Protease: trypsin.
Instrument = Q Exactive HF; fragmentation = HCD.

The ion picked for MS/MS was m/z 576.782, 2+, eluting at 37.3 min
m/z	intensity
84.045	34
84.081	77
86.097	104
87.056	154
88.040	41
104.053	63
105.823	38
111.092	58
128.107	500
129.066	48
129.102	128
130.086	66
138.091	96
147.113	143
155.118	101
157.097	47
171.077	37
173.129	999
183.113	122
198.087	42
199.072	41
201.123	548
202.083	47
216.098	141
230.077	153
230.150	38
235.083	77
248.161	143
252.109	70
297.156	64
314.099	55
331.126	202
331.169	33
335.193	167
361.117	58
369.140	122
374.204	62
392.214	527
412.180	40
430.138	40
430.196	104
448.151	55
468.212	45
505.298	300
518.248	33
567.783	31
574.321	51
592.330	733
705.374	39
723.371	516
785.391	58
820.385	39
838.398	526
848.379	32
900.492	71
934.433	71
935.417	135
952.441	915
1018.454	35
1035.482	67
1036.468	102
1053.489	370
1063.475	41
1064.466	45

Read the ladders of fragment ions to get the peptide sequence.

Since the precursor at m/z 576.782 has charge 2+, its neutral mass is 1151.549 Da.

From the C-terminus, the y series, with water plus one proton (19.018) as its origin:
y1 147.113: +128.095 = K
y2 248.161: +101.048 = T
y3 335.193: +87.032 = S
y4 392.214: +57.021 = G
y5 505.298: +113.084 = L/I
y6 592.330: +87.032 = S
y7 723.371: +131.041 = M
y8 838.398: +115.027 = D
y9 952.441: +114.043 = N
y10 1053.489: +101.048 = T
From the final y ion to the full peptide (MH+): 99.07 = V

b ladder, starting at 1.007 for a proton, read from the N-terminus:
b2 201.123: +200.116 = a mass that would fit L/I + S, or T + V
b4 430.196: +229.073 = a mass that would fit D + N

The peptide assignment is VTNDMSLGSTK, for which the calculated mass is 1151.549 Da. The steps do not tell L from I, so the letters chosen there are not shown by the ladders.

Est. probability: 0.99
Ion assignments: 147.113 y1, 248.161 y2, 335.193 y3, 392.214 y4, 505.298 y5, 592.330 y6, 723.371 y7, 838.398 y8, 952.441 y9, 1053.489 y10, 201.123 b2, 430.196 b4, 129.102 y1-H2O, 130.086 y1-NH3, 230.150 y2-H2O, 374.204 y4-H2O, 574.321 y6-H2O, 820.385 y8-H2O, 934.433 y9-H2O, 935.417 y9-NH3, 468.212 y9-NH3²⁺, 1035.482 y10-H2O, 1036.468 y10-NH3, 518.248 y10-H2O²⁺, 183.113 b2-H2O, 297.156 b3-H2O, 412.180 b4-H2O, 173.129 a2, 198.087 internal TN-H2O, 202.083 internal ND-CO, 216.098 internal TN, 230.077 internal ND, 331.126 internal TND, 361.117 internal NDM, 448.151 internal NDMS, 84.081 Imm-K-NH3, 86.097 Imm-L/I, 87.056 Imm-N, 88.040 Imm-D, 104.053 Imm-M